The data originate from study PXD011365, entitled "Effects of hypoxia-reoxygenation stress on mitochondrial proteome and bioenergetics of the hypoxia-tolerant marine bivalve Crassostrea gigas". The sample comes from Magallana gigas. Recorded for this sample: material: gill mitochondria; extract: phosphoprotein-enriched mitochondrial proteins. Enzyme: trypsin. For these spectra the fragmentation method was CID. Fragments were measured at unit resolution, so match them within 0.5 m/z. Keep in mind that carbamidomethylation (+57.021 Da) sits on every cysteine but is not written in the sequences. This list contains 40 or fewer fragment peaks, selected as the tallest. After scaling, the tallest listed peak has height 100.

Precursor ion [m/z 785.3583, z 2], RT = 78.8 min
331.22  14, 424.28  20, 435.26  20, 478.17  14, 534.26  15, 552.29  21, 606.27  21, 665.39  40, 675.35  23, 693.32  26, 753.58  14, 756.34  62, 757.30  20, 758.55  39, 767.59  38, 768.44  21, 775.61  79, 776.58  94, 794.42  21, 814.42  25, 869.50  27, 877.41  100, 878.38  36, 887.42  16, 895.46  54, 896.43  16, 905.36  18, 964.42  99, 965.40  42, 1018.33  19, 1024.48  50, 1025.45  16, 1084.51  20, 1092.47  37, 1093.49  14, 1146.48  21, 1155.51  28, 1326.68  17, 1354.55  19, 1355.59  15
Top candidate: VDEAMETELQNYK
Reliability: near certain, 99%
Modifications: none
Molecular formula: C66H104N16O26S
Calculated mass: 1568.7028 Da
Explained intensity: 38%
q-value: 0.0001
Ion assignments: 424.28: y3 | 534.26: y4-H2O | 552.29: y4 | 665.39: y5 | 675.35: b6 | 776.58: parent-H2O++ | 794.42: y6 | 887.42: b8-H2O | 895.46: y7 | 896.43: y7 M+1 | 905.36: b8 | 1018.33: b9 | 1024.48: y8 | 1025.45: y8 M+1 | 1146.48: b10 | 1155.51: y9 | 1355.59: y11